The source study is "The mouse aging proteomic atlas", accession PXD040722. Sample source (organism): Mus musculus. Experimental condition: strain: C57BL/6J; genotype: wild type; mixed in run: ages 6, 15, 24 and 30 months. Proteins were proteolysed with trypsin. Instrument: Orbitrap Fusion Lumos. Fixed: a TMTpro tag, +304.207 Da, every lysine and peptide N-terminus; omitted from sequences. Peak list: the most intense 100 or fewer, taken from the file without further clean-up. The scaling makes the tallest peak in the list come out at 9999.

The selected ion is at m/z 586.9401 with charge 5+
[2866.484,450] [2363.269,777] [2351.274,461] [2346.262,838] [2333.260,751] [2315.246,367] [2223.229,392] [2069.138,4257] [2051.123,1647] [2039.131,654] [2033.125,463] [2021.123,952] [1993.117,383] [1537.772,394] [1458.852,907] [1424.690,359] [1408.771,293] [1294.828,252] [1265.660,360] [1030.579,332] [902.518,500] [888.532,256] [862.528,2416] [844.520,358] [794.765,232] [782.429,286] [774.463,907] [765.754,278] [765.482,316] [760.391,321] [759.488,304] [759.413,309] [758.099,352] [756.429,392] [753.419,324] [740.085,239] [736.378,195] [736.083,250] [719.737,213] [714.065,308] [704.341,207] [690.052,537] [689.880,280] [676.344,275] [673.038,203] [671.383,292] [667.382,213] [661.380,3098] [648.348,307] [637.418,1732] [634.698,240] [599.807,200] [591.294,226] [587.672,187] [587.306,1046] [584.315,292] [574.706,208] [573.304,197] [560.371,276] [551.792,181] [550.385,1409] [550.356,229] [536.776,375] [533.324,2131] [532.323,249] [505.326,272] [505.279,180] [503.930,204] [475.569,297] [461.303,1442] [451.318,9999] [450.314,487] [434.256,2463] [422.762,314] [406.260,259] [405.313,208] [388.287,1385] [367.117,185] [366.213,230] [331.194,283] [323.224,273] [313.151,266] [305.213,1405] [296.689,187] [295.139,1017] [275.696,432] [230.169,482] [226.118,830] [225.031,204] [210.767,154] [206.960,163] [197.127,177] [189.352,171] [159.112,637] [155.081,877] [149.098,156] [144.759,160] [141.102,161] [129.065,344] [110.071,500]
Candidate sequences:
#1 EVQLQQSGPELVKPGASVK, carrying an aluminium ion in place of three protons (+23.958 Da) at an undetermined site | 0.90
Observed mass: 2929.664 Da
Ion assignments: 451.318 y1; 550.385 y2; 275.696 y2^2; 637.418 y3; 765.482 y5; 862.528 y6; 1294.828 y7; 719.737 y15^3; 434.256 b1; 533.324 b2; 661.380 b3; 774.463 b4; 902.518 b5; 1030.579 b6; 1424.690 b10; 1537.772 b11; 2069.138 b13; 2223.229 b15; 844.520 y6-18; 422.762 y6-18^2; 2051.123 b13-18; 2363.269 b17-18; 406.260 a1; 505.326 a2; 129.065 int GA; 155.081 int GP; 226.118 int PGA; 313.151 int PGAS; 305.213 intact tag